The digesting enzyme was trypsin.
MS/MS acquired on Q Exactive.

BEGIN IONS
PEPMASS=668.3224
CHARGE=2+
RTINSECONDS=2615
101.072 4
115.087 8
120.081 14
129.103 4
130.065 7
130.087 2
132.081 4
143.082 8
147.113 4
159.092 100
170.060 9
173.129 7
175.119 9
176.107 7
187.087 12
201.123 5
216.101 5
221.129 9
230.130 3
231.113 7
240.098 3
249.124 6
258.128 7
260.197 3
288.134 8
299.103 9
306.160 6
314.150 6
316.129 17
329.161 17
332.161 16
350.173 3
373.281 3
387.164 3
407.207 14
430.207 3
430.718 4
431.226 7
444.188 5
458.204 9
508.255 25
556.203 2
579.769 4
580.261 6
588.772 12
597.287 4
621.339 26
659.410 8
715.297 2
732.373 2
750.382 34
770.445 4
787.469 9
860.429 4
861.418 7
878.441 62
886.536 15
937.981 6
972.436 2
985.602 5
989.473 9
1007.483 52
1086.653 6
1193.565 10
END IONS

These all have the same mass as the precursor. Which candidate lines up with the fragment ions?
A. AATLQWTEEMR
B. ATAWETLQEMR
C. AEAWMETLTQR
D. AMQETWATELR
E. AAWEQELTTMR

Candidate E: AAWEQELTTMR. Number of matched b and y ions: 5 for A, 3 for B, 3 for C, 1 for D and 13 for E.

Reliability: confident
Assigned peaks:
159.092,W immonium
878.441,y7+
1007.483,y8+
750.382,y6+
621.339,y5+
508.255,y4+
329.161,b3+
316.129,int. WE
407.207,y3+
588.772,y9-NH3++
1193.565,y9+
175.119,y1+
458.204,b4+
989.473,y8-H2O+
115.087,a2+
288.134,int. WE-CO
143.082,b2+
861.418,y7-NH3+
258.128,int. AW
306.160,y2+
444.188,int. WEQ
101.072,Q immonium
430.718,y7-H2O++
597.287,y9++
860.429,y7-H2O+
230.130,int. AW-CO
387.164,int. AWE
430.207,a4+
732.373,y6-H2O+
Another precursor seems to contribute: FTTVVQSQALLK [z=2] - y1+ 147.113, b2+ 249.124, y2+ 260.197, b3+ 350.173, y3+ 373.281, y6+ 659.410, y7+ 787.469, y8+ 886.536, y9+ 985.602, y10+ 1086.653